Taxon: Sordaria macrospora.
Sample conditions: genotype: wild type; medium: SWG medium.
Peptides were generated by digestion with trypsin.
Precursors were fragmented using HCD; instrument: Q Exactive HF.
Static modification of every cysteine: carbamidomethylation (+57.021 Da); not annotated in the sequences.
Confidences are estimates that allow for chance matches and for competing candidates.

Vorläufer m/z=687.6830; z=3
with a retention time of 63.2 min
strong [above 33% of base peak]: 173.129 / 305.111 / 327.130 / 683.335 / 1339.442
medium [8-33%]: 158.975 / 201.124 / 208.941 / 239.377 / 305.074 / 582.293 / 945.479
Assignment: SIPDNWTPPGTLVTSFSNK
Chance of being right: 60%
Next best: other (confidence 40%)
Annotation: 173.129 = a2, 201.124 = b2, 327.130 = internal PDN, 582.293 = y5, 683.335 = y6